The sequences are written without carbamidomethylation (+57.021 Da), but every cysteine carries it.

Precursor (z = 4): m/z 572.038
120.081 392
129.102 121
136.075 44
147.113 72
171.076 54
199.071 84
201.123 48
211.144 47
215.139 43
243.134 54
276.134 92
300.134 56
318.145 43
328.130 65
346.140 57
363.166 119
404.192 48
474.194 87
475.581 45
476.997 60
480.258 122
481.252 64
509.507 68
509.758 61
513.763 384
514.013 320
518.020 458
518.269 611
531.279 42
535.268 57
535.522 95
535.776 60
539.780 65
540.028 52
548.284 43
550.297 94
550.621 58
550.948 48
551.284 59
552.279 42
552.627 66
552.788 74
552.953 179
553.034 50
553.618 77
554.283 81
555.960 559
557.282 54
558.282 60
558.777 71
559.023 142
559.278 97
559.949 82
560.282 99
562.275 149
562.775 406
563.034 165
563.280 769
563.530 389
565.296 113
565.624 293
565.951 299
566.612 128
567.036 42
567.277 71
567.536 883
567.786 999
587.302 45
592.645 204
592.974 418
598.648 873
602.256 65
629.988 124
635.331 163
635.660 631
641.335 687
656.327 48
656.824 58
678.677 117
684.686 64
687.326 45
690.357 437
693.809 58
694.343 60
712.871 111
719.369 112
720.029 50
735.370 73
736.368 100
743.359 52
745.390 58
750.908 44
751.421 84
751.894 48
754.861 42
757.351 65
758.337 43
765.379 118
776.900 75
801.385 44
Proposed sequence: ESFQQLQLERHEYAEHLK, 0.99
Modified residues: none; Calculated monoisotopic mass: 2284.1236 Da; Intensity explained: 46%; Measured neutral mass: 2284.123 Da
Fragment matches: F immonium = 120.081, y1-H2O+ = 129.102, Y immonium = 136.075, y1+ = 147.113, b2-H2O+ = 199.071, internal LE-CO = 215.139, internal LE = 243.134, internal FQ = 276.134, b3-H2O+ = 346.140, internal SFQ = 363.166, internal FQQ = 404.192, b4-H2O+ = 474.194, y11+++ = 475.581, y15++++ = 481.252, y16++++ = 518.020, y12+++ = 518.269, y17++++ = 539.780, y17++++ iso1 = 540.028, y13+++ = 555.960, prec-H2O++++ = 567.536, prec-NH3++++ = 567.786, y14+++ = 598.648, b5-H2O+ = 602.256, y15+++ = 641.335, y10++ = 656.327, y10++ iso1 = 656.824, y16+++ = 690.357, y11++ = 712.871, y17+++ = 719.369, b12-NH3++ = 754.861, y12++ = 776.900

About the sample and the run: The sample: run type: standard. Precursor fragmentation: HCD. Source: synthetic peptides.